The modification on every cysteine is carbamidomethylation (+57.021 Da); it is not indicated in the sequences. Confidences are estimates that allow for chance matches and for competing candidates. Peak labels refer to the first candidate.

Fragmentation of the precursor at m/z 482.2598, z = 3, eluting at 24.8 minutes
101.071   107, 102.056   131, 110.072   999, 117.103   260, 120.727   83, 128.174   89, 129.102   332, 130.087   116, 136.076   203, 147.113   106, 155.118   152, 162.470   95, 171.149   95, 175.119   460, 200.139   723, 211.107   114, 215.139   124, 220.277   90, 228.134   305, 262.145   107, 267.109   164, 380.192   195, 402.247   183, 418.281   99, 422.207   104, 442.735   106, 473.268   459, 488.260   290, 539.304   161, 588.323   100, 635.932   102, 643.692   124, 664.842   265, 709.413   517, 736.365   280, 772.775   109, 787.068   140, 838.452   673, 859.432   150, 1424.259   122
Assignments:
- imm Q, 101.071
- imm E, 102.056
- imm H, 110.072
- y1, 175.119
- a2, 200.139
- b2-NH3, 211.107
- b2, 228.134
- int. HE, 267.109
- int. EIH, 380.192
- y3, 402.247
- y8++, 488.260
- y4, 539.304
- y11-NH3++, 664.842
- y6, 709.413
- b6, 736.365
- y7, 838.452
Match: VQEIHEGLHNLR - very strong, 99%
Elemental formula: C62H101N21O19
Calculated mass: 1443.7583 Da
Matched intensity: 62%
Bonds covered: 7 of 11
Source protein: Syntaxin-4 (STX4, E6ZI37)
Residues the ladder does not order: V1-Q2, E3-I4, G7-L8, N10-L11

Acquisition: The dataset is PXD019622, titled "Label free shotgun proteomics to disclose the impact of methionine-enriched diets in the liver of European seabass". Sample source (organism): Dicentrarchus labrax. Experimental condition: material: liver; time: 85 days of feeding. Digest: trypsin. Recorded on Q Exactive.